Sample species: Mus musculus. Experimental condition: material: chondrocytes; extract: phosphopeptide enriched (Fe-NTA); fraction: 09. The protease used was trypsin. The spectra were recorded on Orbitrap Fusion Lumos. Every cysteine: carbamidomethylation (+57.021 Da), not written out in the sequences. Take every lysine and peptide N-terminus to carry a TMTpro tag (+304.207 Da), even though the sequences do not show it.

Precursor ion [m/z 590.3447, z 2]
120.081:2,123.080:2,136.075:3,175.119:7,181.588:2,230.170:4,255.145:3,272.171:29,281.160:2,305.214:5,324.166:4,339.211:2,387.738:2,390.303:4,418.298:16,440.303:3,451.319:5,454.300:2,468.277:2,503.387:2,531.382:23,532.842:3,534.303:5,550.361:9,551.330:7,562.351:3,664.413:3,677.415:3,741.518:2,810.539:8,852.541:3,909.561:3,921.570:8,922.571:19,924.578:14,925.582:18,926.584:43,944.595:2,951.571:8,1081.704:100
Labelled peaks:
m/z 175.119: y1 +R
m/z 272.171: y2 +P
m/z 418.298: b1 +L
m/z 531.382: b2 +L
m/z 741.518: b4 +PL
m/z 255.145: y2-NH3
m/z 551.330: y5-H3PO4
m/z 664.413: y6-H3PO4
m/z 810.539: b5-H3PO4
m/z 390.303: a1
m/z 503.387: a2
m/z 305.214: intact tag
Matches:
1. LLPLS[Phospho]PR - very strong
Mods: phosphorylation on S5
Theoretical neutral mass: 1178.6749 Da
Organism: Mus musculus
Stretches of unproven order: P3-L4